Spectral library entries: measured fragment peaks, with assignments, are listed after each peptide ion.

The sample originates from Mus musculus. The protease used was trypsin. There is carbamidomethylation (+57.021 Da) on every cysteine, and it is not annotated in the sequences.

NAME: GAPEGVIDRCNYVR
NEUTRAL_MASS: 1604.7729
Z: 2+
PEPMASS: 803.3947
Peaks
101.07:8[a2] 112.09:8[immonium R-NH3] 129.10:15 130.09:7 136.08:9[immonium Y] 147.11:14 175.12:91[y1] 199.11:17[internal PE-CO] 226.12:8[b3] 227.10:26[internal PE]
257.16:7[y2-NH3] 274.19:6[y2] 284.12:15[internal PEG] 347.23:9 355.20:9 367.24:12 383.19:15[internal PEGV] 412.18:6[b5] 433.71:8 434.22:99
437.25:9[y3] 483.26:7[a6] 511.25:14[b6] 521.24:7 551.30:10[y4] 573.32:6 588.78:9 602.77:13 611.30:11[internal PEGVID] 625.81:10
626.32:100[y10++] 709.34:6 711.32:14[y5] 721.84:9 722.34:11 730.35:6 730.85:61[y12-NH3++] 739.37:58[b8] 739.86:13 757.88:10
770.43:7 770.93:70 782.38:11 785.39:19 794.39:39[parent-H2O++] 794.88:49[parent-NH3++] 850.40:9[y6-NH3] 867.43:21[y6] 884.50:6 965.43:21[y7-NH3]
1032.54:7 1077.51:7 1078.51:36[y8-NH3] 1169.53:7[b11] 1174.60:6 1177.58:7[y9-NH3] 1234.61:24[y10-NH3] 1304.61:6[a12] 1332.59:9[b12] 1363.62:10
1403.67:18[a13] 1431.66:29[b13] 1449.68:7 1460.68:6[y12-NH3]
Match confidence: confident

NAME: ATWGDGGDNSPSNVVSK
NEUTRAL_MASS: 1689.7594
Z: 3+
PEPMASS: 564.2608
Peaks
100.08:20 102.06:5 110.07:11 120.08:14 127.09:7 129.07:7 129.10:36[y1-H2O] 130.06:9 130.09:13[y1-NH3] 132.08:6
136.08:18 145.10:36[a2] 147.11:24[y1] 157.06:6 157.10:8[internal SP-CO] 159.09:94[immonium W] 170.06:7 173.06:6[internal GD] 173.09:26[b2] 173.13:7
175.12:17 185.09:7[internal SP] 187.09:9 199.11:5 202.08:7[internal NS] 216.13:7[y2-H2O] 230.08:12[internal DN] 234.14:45[y2] 260.14:7[internal TW-CO] 262.16:5
269.09:6 281.12:5[internal NSP-H2O] 288.14:7[internal TW] 288.20:6 299.13:18[internal NSP] 301.15:6[internal SNV] 304.21:5 305.11:11 333.21:26[y3] 341.16:10[b3-H2O]
342.11:7 359.13:10[internal WGD] 365.71:42[y7++] 370.21:14 398.20:30[internal PSNV] 400.22:6[y8-H2O++] 402.12:8 409.22:5[y8++] 432.28:6[y4] 446.75:7
485.23:8 497.27:14[internal PSNVV] 546.32:13[y5] 588.21:12 633.36:28[y6] 685.22:5 694.39:6 712.40:7[y7-H2O] 730.41:100[y7] 760.29:6[b8]
775.43:5 817.44:15[y8] 856.32:6[b9-H2O] 874.33:6[b9]
Match confidence: confident

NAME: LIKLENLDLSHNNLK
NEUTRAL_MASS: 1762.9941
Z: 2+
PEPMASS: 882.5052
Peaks
101.11:4[immonium K] 110.07:9[immonium H] 129.10:100[y1-H2O] 129.11:6 130.09:5[y1-NH3] 136.08:9 147.11:9[y1] 175.12:5 189.12:4 199.18:25[a2]
212.23:6 215.14:4 217.08:5 227.18:13[b2] 242.19:11[y2-H2O] 260.20:5[y2] 270.18:5 355.27:7[b3] 450.34:5[b4-H2O] 468.35:16[b4]
488.29:8[y4] 584.30:4[y10++] 596.12:4 597.40:8[b5] 625.34:11[y5] 670.14:5 685.02:5 695.34:4[y6-NH3] 696.86:6[y12-NH3++] 712.37:12[y6]
752.90:5[b13++] 753.40:5[b13++ 13C] 760.92:8[y13-NH3++] 761.41:6 769.42:16[y13++] 769.92:24[y13++ 13C] 809.44:5[b14++] 825.45:9[y7] 826.46:10[y7 13C] 865.47:5
874.49:6 896.18:5 940.47:19[y8] 941.49:11 1053.57:6[y9] 1150.55:6 1167.61:13[y10] 1279.65:6[y11-NH3] 1296.65:15[y11] 1392.71:7[y12-NH3]
1409.73:11[y12] 1410.73:12[y12 13C]
Match confidence: confident